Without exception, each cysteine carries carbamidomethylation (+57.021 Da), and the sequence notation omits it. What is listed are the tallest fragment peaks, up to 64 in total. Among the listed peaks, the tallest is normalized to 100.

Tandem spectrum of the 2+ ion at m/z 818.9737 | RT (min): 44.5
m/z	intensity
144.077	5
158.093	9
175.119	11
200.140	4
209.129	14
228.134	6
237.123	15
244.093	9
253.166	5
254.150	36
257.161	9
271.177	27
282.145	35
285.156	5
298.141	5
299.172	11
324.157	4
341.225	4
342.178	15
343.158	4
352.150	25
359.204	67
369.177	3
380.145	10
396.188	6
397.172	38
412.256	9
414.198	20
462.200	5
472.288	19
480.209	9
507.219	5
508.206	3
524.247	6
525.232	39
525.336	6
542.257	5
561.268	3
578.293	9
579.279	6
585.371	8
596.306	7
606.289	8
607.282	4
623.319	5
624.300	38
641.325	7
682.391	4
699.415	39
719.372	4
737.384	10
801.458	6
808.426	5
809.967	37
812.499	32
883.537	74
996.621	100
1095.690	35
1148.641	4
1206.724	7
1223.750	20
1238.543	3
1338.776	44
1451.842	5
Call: unidentified
Neutral mass: 1635.933 Da

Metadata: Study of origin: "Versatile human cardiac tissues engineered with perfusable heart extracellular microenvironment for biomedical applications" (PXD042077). The sample was taken from Sus scrofa domesticus. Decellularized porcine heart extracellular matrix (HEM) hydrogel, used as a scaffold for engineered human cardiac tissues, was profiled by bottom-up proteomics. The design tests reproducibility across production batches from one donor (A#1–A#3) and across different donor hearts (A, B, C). Proteolytic enzyme: trypsin. Fragmentation was carried out by HCD, with Q Exactive HF as the instrument.